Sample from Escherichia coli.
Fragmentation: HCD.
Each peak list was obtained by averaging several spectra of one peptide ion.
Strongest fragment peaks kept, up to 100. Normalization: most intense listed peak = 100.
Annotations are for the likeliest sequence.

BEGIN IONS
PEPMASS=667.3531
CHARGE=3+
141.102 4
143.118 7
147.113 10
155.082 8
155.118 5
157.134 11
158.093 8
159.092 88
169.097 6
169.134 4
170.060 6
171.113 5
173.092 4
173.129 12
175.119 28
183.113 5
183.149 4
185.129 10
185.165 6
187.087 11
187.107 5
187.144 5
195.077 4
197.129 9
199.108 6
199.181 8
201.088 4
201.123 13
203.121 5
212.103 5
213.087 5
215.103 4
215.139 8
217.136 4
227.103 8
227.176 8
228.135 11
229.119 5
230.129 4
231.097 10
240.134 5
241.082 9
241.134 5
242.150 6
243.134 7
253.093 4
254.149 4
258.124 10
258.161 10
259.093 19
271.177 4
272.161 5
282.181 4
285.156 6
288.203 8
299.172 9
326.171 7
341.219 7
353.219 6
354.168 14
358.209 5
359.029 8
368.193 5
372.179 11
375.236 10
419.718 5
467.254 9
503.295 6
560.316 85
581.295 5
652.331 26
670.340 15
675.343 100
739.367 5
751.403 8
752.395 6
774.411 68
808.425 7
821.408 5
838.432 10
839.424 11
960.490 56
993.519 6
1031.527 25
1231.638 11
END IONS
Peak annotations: 175.119: y_1; 288.203: y_2; 375.236: y_3; 503.295: y_4; 560.316: y_5; 675.343: y_6; 774.411: y_7; 960.490: y_8; 1031.527: y_9; 1231.638: y_11; 259.093: b_2; 372.179: b_3; 670.340: b_6; 158.093: y_1-17; 271.177: y_2-17; 358.209: y_3-17; 241.082: b_2-18; 354.168: b_3-18; 467.254: b_4-18; 581.295: b_5-18; 652.331: b_6-18; 751.403: b_7-18; 838.432: b_8-18; 231.097: a_2; 143.118: int. AV-28; 157.134: int. LA-28; 169.097: int. VS-18; 171.113: int. AV; 173.129: int. SL-28; 183.113: int. SL-18; 185.129: int. LA; 187.107: int. VS; 199.181: int. IL-28; 201.123: int. SL; 215.103: int. VD; 215.139: int. EI-28; 227.176: int. IL; 228.135: int. LN; 230.129: int. AW-28; 243.134: int. EI; 254.149: int. SLA-18; 258.124: int. AW; 272.161: int. SLA; 285.156: int. NAV; 299.172: int. LNA; 341.219: int. ILN; 159.092: immonium W; 752.395: b_7-18 iso1; 839.424: b_8-18 iso1
Suggested sequence: EEILNAVSLAWVDGQSLR 99%
Modified residues: none
Elemental formula: C88H142N24O29
Backbone bonds with an ion: 13 of 17
Protein's organism: Escherichia coli
Order not shown by the fragments: L4-A6, S8-L9